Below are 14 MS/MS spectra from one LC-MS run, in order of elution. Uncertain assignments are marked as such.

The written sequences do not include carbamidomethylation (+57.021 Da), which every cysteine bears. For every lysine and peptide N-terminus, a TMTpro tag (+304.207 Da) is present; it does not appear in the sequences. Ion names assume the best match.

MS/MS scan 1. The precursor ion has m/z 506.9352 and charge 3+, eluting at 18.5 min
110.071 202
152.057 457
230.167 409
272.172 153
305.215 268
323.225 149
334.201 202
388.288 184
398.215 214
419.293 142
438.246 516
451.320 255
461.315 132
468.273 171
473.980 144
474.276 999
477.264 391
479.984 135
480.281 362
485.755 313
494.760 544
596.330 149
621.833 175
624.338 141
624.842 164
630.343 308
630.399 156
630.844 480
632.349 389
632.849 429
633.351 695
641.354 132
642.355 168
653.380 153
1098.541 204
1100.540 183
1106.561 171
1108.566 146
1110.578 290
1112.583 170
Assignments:
110.071 → imm. H
305.215 → whole tag
334.201 → b3-H3PO4++
451.320 → y1
461.315 → b1
474.276 → precursor-H3PO4+++
485.755 → b6-H3PO4++
653.380 → y3
Candidate: RHS(+79.97)TSDK
Probability correct: 0.95
Alternative assignments: none found
Mods: phosphorylation on S3
Organism: Homo sapiens

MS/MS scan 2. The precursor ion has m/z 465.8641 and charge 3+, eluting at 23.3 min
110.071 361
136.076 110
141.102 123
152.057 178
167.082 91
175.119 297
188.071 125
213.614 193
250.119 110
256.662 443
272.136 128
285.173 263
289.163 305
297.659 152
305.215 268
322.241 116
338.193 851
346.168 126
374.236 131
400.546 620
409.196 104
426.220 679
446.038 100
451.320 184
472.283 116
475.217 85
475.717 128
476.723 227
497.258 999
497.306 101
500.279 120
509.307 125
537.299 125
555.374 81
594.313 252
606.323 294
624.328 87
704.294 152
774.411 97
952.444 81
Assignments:
110.071 → imm. H
136.076 → imm. Y
175.119 → y1
213.614 → y3++
272.136 → y2-NH3
289.163 → y2
297.659 → y5++
305.215 → whole tag
409.196 → y3-NH3
426.220 → y3
497.258 → y4
537.299 → b2-H3PO4
594.313 → y5
704.294 → b3-H3PO4
Candidate: S(+79.97)YS(+79.97)PAHNR
Probability correct: 0.95
Alternative assignments: none found
Mods: phosphorylation on S1 and phosphorylation on S3
Organism: Homo sapiens

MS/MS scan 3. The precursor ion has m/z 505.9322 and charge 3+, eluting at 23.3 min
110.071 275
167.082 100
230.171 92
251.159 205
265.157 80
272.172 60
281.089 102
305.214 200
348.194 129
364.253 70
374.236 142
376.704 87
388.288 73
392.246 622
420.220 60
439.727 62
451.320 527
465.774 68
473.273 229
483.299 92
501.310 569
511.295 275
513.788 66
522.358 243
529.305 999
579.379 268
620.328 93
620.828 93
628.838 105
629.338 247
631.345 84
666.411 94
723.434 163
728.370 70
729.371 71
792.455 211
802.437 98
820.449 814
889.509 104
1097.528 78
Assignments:
110.071 → imm. H
265.157 → b2++
305.214 → whole tag
348.194 → b4-H3PO4++
364.253 → a1
376.704 → b5-H3PO4++
392.246 → b1
420.220 → b6-H3PO4++
451.320 → y1
473.273 → precursor-H3PO4+++
501.310 → a2
511.295 → b2-H2O
513.788 → y8-H3PO4++
522.358 → y2
529.305 → b2
579.379 → y3
666.411 → y4
723.434 → y5
792.455 → y6-H3PO4
889.509 → y7-H3PO4
Candidate: SHPS(+79.97)GSGAK
Probability correct: 0.99
Alternative assignments: none found
Mods: phosphorylation on S4
Organism: Homo sapiens

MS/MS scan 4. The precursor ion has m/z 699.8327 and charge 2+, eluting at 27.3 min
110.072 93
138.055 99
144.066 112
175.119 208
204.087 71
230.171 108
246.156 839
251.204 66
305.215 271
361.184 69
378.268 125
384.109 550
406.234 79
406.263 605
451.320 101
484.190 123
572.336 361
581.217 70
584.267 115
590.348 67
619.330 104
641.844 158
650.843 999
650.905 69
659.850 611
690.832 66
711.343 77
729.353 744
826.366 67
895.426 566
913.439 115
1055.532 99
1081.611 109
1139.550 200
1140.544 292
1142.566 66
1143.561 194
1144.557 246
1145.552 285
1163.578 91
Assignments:
175.119 → y1
246.156 → y2
305.215 → whole tag
361.184 → y3
378.268 → a1
406.263 → b1
572.336 → b3-H3PO4
650.843 → precursor-H3PO4++
690.832 → precursor-H2O++
711.343 → y7-H2O
729.353 → y7
895.426 → y9-H3PO4
1055.532 → b8-H3PO4
Candidate: TPS(+79.97)PAAEDAR
Probability correct: 0.99
Alternative assignments: none found
Mods: phosphorylation on S3
Organism: Homo sapiens

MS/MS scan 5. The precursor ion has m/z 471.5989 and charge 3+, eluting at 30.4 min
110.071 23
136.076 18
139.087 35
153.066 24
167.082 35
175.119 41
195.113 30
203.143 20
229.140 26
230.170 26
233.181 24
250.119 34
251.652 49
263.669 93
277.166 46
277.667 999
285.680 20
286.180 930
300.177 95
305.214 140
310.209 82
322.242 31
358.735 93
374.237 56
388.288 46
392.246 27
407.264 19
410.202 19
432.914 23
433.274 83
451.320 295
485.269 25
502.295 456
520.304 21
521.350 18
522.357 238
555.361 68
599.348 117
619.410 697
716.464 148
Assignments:
195.113 → int(PP)
305.214 → whole tag
310.209 → y3++
358.735 → y4++
407.264 → y5++
433.274 → b1
451.320 → y1
502.295 → b2-H3PO4
522.357 → y2
599.348 → b3-H3PO4
619.410 → y3
716.464 → y4
Candidate: QS(+79.97)PPPAK
Probability correct: 0.99
Alternative assignments: none found
Mods: phosphorylation on S2
Organism: Homo sapiens

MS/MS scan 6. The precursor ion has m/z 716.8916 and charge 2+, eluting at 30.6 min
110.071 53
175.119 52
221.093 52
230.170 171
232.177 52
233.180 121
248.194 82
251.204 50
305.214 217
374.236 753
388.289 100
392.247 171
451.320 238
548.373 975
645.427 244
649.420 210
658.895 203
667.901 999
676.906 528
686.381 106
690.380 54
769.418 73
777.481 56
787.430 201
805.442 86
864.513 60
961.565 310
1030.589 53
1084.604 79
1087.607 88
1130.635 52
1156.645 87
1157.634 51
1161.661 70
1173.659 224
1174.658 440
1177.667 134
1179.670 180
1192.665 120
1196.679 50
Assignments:
305.214 → whole tag
451.320 → y1
548.373 → y2
649.420 → y3
667.901 → precursor-H3PO4++
686.381 → b4-H3PO4
777.481 → y4
787.430 → b5-H3PO4
864.513 → y5
961.565 → y6
Candidate: S(+79.97)PSQTPK
Probability correct: 0.99
Alternative assignments: none found
Mods: phosphorylation on S1
Organism: Homo sapiens

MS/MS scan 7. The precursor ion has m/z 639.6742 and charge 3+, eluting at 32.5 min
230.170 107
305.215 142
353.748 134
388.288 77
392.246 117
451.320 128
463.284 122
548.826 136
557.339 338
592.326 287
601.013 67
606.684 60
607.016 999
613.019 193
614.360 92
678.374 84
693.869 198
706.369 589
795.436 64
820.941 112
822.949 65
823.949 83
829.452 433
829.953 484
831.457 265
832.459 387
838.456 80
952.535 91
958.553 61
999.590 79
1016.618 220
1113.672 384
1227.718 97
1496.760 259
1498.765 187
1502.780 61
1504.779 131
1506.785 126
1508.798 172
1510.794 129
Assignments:
305.215 → whole tag
353.748 → y3++
392.246 → b1
451.320 → y1
463.284 → b2
557.339 → y8-H3PO4++
592.326 → b3
607.016 → precursor-H3PO4+++
614.360 → y9-H3PO4++
678.374 → a4
706.369 → b4
1016.618 → y7-H3PO4
1113.672 → y8-H3PO4
1227.718 → y9-H3PO4
Candidate: SAENPPSGS(+79.97)VRK
Probability correct: 0.80
Alternative assignments: SAENPPS(+79.97)GSVRK (confidence 0.20)
The doubt is over which residue is modified.
Organism: Homo sapiens

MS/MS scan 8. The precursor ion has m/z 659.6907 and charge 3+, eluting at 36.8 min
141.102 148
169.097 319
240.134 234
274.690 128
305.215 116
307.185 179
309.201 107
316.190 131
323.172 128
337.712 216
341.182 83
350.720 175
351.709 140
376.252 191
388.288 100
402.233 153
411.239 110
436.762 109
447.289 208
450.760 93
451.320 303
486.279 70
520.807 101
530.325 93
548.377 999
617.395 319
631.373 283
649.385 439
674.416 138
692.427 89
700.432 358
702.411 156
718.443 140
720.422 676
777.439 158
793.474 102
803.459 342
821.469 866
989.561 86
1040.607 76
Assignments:
141.102 → int(PA-CO)
169.097 → int(PA)
240.134 → int(PAA)
274.690 → y2++
305.215 → whole tag
309.201 → y3-H3PO4++
341.182 → int(ATPA)
376.252 → b1
447.289 → b2
451.320 → y1
530.325 → b3-H2O
548.377 → y2
617.395 → y3-H3PO4
631.373 → b4-H2O
649.385 → b4
692.427 → a5
702.411 → b5-H2O
718.443 → y4-H3PO4
720.422 → b5
793.474 → a6
803.459 → b6-H2O
821.469 → b6
989.561 → b8
Candidate: AATTATPAATTS(+79.97)PK
Probability correct: 0.99
Alternative assignments: none found
Mods: phosphorylation on S12
Organism: Homo sapiens

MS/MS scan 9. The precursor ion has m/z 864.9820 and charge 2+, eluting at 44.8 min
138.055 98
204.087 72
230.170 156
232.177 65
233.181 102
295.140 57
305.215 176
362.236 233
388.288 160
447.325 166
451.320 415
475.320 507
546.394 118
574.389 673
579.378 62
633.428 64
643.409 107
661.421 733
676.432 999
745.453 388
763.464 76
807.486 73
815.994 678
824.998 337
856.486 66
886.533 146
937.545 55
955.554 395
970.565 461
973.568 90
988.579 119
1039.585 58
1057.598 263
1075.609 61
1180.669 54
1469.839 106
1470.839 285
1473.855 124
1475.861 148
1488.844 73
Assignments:
305.215 → whole tag
362.236 → b1
447.325 → a2
451.320 → y1
475.320 → b2
546.394 → a3
574.389 → b3
579.378 → y2
633.428 → a4
643.409 → b4-H2O
661.421 → b4
676.432 → y3
745.453 → y4-H3PO4
815.994 → precursor-H3PO4++
886.533 → b6
955.554 → b7-H3PO4
970.565 → y6-H3PO4
1057.598 → y7-H3PO4
1180.669 → b9-H3PO4
Candidate: GLVSPQS(+79.97)PQK
Probability correct: 0.99
Alternative assignments: none found
Mods: phosphorylation on S7
Organism: Homo sapiens

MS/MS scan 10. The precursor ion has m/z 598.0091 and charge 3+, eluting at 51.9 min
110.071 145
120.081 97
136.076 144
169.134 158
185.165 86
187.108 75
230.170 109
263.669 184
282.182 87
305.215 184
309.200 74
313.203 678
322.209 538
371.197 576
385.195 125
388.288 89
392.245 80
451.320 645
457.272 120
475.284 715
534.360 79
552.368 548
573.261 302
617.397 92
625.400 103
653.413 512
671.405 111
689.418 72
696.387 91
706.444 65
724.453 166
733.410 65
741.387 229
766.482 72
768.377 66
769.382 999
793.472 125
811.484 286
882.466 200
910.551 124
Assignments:
187.108 → int(VS)
305.215 → whole tag
392.245 → b1
451.320 → y1
475.284 → b2-H3PO4
534.360 → y2-H2O
552.368 → y2
573.261 → b2
653.413 → y3
671.405 → b4-H3PO4
706.444 → y4-H2O
724.453 → y4
741.387 → a4
769.382 → b4
793.472 → y5-H2O
811.484 → y5
882.466 → b5
910.551 → y6
Candidate: ST(+79.97)PVIVSATTK
Probability correct: 0.98
Alternative assignments: none found
Mods: phosphorylation on T2
Organism: Homo sapiens

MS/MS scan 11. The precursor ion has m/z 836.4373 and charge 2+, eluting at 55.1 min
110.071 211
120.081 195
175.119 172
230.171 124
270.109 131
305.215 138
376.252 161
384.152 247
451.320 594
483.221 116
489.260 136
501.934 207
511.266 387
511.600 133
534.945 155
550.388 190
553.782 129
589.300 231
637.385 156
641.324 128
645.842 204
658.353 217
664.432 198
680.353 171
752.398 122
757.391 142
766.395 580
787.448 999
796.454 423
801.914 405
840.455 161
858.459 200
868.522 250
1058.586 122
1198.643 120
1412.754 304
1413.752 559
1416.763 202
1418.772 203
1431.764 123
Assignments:
175.119 → y1
305.215 → whole tag
376.252 → b1
641.324 → y6-NH3
658.353 → y6
787.448 → precursor-H3PO4++
840.455 → y8-H2O
1058.586 → y10
1198.643 → y12-H3PO4
Candidate: AAS(+79.97)LSSIPSGIER
Probability correct: 0.80
Alternative assignments: AASLS(+79.97)SIPSGIER (confidence 0.05)
The doubt is over which residue is modified.
Organism: Homo sapiens

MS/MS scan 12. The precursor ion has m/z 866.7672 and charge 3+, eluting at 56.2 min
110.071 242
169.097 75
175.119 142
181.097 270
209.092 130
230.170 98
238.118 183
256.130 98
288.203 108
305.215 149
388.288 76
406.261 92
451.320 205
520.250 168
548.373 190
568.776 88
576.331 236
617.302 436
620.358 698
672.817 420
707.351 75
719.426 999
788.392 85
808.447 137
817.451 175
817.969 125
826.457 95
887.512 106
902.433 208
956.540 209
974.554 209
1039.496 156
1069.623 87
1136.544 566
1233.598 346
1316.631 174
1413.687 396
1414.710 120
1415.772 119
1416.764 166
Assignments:
110.071 → imm. H
169.097 → int(PA)
175.119 → y1
238.118 → int(PAS-H2O)
256.130 → int(PAS)
288.203 → y2
305.215 → whole tag
406.261 → b1
520.250 → y8++
568.776 → y9++
617.302 → y10++
620.358 → b3
707.351 → y12-H3PO4++
719.426 → b4
788.392 → y6
887.512 → b6
902.433 → y7
956.540 → b7-H2O
974.554 → b7
1039.496 → y8
1069.623 → b8-H2O
1136.544 → y9
1233.598 → y10
1316.631 → y11-H3PO4
1413.687 → y12-H3PO4
Candidate: TVDVPASLPT(+79.97)PPHNNQEELR
Probability correct: 0.99
Alternative assignments: none found
Mods: phosphorylation on T10
Organism: Homo sapiens

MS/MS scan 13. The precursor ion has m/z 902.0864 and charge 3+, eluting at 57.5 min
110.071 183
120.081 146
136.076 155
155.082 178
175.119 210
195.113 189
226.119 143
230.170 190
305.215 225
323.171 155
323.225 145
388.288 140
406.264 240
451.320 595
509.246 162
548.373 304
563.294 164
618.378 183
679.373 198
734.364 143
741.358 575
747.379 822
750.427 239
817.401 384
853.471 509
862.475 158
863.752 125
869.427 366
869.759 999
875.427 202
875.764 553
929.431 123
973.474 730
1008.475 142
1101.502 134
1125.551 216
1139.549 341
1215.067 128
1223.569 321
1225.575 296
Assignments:
120.081 → imm. F
136.076 → imm. Y
175.119 → y1
305.215 → whole tag
406.264 → b1
563.294 → y5
679.373 → b3
734.364 → b10++
741.358 → y14-H3PO4++
747.379 → y7
817.401 → b12-H3PO4++
869.427 → precursor-H3PO4+++
869.759 → precursor-H3PO4+++ isotope
973.474 → y9
1125.551 → b7
1139.549 → y11-H3PO4
Candidate: TWSAPYDGERPS(+79.97)PEPSPFGSR
Probability correct: 0.90
Alternative assignments: none found
Mods: phosphorylation on S12
Organism: Homo sapiens

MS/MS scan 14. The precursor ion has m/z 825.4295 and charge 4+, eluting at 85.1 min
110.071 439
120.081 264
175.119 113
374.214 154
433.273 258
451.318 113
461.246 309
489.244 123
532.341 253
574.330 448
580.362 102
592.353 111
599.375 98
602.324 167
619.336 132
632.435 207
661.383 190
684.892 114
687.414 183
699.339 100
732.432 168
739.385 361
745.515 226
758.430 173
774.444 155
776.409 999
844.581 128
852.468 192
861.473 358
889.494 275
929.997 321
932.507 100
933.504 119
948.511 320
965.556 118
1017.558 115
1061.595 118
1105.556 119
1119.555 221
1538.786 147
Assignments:
110.071 → imm. H
120.081 → imm. F
175.119 → y1
433.273 → b1
461.246 → y4
532.341 → b2
574.330 → y5
661.383 → b3
687.414 → y6
774.444 → y7
776.409 → b4
861.473 → y8
889.494 → b5
948.511 → y9
1017.558 → b6
1061.595 → y10
1119.555 → b17++
1538.786 → y14
Candidate: QVEDLQATFSSIHSFQDLSSSILAQSR
Probability correct: 0.99
Alternative assignments: none found
Mods: only the fixed ones
Organism: Homo sapiens

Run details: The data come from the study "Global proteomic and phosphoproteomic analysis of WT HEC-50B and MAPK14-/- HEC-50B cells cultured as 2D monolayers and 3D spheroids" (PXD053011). The biological source of the sample is Homo sapiens. The study asks how 3D spheroid culture, which mimics malignant peritoneal effusion, changes the proteome and phosphoproteome of high grade endometrial carcinoma cells, and whether the kinase MAPK14 (p38a) is needed for these changes. Wild type and MAPK14 knockout HEC-50B cells were grown as 2D monolayers or 3D spheroids for 12 days in biological triplicate, then TMTpro 16plex labelled and pooled. These runs are the phosphopeptide-enriched fractions of the pooled plex. CSK lysis, reduction/alkylation, LysC/trypsin digestion, TMTpro 16plex labelling, pooling, high pH reversed-phase fractionation, Fe-NTA phosphopeptide enrichment; nanoLC on Aurora C18, 100 min gradient, Orbitrap Exploris 480 turboTMTpro, HCD. Sample details: strain: HEC-50B; material: cells; time: 12 days culture; extract: phosphopeptides (Fe-NTA enrichment); mixed conditions: wild type and MAPK14 knockout, 2D monolayer and 3D spheroid; fraction: 3. Proteins were subjected to digestion with trypsin. Instrument used: Orbitrap Exploris 480. Fragmentation used: HCD.